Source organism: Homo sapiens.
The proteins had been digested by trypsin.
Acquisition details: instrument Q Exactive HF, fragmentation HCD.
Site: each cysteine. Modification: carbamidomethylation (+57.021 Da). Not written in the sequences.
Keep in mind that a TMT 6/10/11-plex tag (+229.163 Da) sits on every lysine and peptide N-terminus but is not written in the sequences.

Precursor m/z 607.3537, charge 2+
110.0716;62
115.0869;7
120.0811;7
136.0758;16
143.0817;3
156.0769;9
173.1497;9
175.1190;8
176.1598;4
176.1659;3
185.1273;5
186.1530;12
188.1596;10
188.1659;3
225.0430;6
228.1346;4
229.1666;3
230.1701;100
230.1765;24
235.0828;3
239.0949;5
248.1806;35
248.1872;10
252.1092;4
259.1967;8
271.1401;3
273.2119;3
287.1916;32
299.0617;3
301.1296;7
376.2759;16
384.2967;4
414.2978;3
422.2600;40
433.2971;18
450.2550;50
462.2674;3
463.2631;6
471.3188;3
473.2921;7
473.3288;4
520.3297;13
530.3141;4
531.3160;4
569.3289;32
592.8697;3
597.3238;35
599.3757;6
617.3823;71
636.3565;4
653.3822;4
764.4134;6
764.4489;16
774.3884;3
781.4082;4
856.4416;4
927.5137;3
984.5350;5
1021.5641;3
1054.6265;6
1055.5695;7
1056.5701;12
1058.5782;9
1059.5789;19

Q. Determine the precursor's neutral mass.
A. In daltons, 1212.693, from (m/z − 1.00728) × 2.

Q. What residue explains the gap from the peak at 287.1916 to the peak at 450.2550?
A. The residue mass of tyrosine (Y) is 163.0633, which matches the gap of 163.0634.

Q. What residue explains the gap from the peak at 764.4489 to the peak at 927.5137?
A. Gap 163.0648: tyrosine (Y), residue mass 163.0633.

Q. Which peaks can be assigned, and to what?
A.
m/z 376.2759: y1
m/z 433.2971: y2
m/z 520.3297: y3
m/z 617.3823: y4
m/z 764.4489: y5
m/z 927.5137: y6
m/z 287.1916: b1
m/z 450.2550: b2
m/z 597.3238: b3
m/z 781.4082: b5
m/z 599.3757: y4-H2O
m/z 259.1967: a1
m/z 422.2600: a2
m/z 569.3289: a3
m/z 120.0811: immonium F
m/z 136.0758: immonium Y
m/z 230.1701: tag ion

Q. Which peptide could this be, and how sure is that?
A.
1) GYFPSGK 0.99

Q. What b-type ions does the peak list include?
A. b1, b2, b3 and b5.